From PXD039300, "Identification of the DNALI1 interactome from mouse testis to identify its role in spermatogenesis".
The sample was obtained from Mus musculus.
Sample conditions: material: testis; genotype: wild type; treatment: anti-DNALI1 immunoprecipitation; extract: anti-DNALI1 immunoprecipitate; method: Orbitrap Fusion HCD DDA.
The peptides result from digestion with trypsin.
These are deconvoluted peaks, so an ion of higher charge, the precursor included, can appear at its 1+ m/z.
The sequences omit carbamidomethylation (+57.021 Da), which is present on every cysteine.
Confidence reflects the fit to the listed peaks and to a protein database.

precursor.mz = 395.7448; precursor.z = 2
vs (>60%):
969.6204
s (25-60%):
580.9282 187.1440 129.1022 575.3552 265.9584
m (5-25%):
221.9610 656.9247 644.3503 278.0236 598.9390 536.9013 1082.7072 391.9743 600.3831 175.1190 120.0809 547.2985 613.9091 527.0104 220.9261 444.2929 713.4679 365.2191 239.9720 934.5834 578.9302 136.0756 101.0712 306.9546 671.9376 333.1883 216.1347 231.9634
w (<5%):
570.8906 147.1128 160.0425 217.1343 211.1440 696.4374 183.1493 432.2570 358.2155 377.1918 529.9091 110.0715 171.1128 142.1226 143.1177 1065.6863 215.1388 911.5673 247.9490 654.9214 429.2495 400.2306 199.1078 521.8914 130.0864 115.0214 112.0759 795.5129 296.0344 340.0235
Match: none found
Neutral mass: 789.475 Da